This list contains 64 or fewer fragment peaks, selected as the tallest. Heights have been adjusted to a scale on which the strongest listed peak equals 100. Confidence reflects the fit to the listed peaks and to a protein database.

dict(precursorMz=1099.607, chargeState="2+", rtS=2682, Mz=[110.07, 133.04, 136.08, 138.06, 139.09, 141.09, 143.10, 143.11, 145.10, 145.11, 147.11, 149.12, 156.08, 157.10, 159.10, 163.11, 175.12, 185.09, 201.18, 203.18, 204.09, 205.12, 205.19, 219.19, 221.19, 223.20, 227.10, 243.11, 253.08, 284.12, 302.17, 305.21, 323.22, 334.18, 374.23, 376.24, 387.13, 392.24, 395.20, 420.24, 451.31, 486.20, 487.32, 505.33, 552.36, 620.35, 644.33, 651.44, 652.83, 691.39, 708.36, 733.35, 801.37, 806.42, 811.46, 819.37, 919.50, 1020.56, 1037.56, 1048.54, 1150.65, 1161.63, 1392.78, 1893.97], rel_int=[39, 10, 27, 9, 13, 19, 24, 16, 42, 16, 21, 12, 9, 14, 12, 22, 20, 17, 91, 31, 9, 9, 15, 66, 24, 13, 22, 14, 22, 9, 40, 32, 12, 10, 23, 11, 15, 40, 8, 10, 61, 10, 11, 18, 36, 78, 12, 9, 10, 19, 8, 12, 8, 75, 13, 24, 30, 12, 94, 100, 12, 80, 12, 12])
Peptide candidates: {"(+304.21)-SLDADLEIPEC(+57.02)VTK(+304.21)": 0.90}
Formula: C81[13C]14H160N22[15N]2O32S | Calculated mass: 2197.1762 Da | Matched intensity: 47% | Protein's organism: Penaeus vannamei | Measured neutral mass: 2197.199 Da | Stretches of unproven order: P9-E10
Assigned peaks: Imm-C(cam) (133.04), int PE (227.10), int PEC(+57.02) (387.13), b1 (392.24), y1 (451.31), int PEC(+57.02)V (486.20), b2-H2O (487.32), b2 (505.33), y2 (552.36), b3 (620.35), y3 (651.44), b4 (691.39), b5 (806.42), y4 (811.46), b6 (919.50), a7 (1020.56), y6 (1037.56), b7 (1048.54), y7 (1150.65), b8 (1161.63), y9 (1392.78)

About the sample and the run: The sample comes from Penaeus vannamei. The sample: material: hepatopancreas; treatment: white spot syndrome virus infection; time: 12 h post infection. The sample was digested using trypsin. Spectrometer: Q Exactive HF.